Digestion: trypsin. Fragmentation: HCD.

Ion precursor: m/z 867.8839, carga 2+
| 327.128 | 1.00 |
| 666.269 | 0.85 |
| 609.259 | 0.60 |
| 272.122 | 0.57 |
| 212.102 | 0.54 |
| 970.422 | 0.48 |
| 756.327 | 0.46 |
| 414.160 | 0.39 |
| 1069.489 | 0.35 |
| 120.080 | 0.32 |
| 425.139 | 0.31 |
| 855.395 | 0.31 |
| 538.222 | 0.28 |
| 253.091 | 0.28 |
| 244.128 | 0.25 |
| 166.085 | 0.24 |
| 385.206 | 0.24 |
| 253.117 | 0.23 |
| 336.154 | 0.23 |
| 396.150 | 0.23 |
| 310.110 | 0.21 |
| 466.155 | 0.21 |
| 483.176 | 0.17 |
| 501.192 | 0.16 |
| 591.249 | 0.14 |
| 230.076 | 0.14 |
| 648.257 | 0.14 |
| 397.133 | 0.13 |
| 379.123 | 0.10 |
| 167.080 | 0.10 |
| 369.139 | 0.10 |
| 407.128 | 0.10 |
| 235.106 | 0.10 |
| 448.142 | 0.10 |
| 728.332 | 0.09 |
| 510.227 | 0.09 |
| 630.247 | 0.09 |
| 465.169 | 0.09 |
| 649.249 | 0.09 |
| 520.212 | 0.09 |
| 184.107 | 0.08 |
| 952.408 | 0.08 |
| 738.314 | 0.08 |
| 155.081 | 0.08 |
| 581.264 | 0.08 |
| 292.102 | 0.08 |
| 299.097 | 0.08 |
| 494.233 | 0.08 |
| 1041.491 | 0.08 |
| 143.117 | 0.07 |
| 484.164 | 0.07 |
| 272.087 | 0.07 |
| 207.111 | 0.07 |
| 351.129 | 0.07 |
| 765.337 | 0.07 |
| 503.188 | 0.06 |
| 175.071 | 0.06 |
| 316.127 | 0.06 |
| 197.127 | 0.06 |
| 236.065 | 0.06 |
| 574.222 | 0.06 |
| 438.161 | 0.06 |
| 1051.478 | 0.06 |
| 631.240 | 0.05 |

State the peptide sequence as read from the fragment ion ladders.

Given a precursor m/z of 867.8839 and a charge of 2+, the neutral mass equals 1733.753 Da.

For the y series, read from the C-terminus and start from water plus a proton (19.018):
y1 166.085: +147.067 = F
y2 253.117: +87.032 = S
y? 666.269: +413.152 = a gap, not read here
y? 765.337: +99.068 = V
The last y ion falls 969.42 short of MH+, which corresponds to a gap, not read here

b series, N-terminal end first, starting from the mass of a proton (1.007):
b2 253.091: +252.084 = a gap that may be D + H (this step gives no order)
b3 310.110: +57.019 = G
b4 425.139: +115.029 = D
b5 538.222: +113.083 = L/I
b6 609.259: +71.037 = A
b7 756.327: +147.068 = F
b8 855.395: +99.068 = V
b9 970.422: +115.027 = D
b10 1069.489: +99.067 = V

The steps fix <252.084>GDLAFVDV<413.152>SF, where a mass stands for residues that they leave open. Mass does not tell L from I, so L stands for either.

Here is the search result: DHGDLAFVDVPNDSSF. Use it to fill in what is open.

The gap of 252.084 is DH, calculated 252.086.
The gap of 413.152 is PNDS, calculated 413.155.
The peptide's calculated mass is 1733.753 Da.

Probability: 0.99
Marked peaks: {"120.080": "F immonium", "166.085": "y1", "175.071": "int. SS", "184.107": "int. PN-CO", "197.127": "int. VP", "212.102": "int. PN", "230.076": "int. ND", "235.106": "y2-H2O", "253.091": "b2", "253.117": "y2", "292.102": "b3-H2O", "310.110": "b3", "327.128": "int. PND", "407.128": "b4-H2O", "414.160": "int. PNDS", "425.139": "b4", "501.192": "int. PNDSS", "510.227": "a5", "520.212": "b5-H2O", "538.222": "b5", "581.264": "a6", "591.249": "b6-H2O", "609.259": "b6", "648.257": "y6-H2O", "649.249": "y6-NH3", "666.269": "y6", "728.332": "a7", "738.314": "b7-H2O", "756.327": "b7", "765.337": "y7", "855.395": "b8", "952.408": "b9-H2O", "970.422": "b9", "1041.491": "a10", "1051.478": "b10-H2O", "1069.489": "b10"}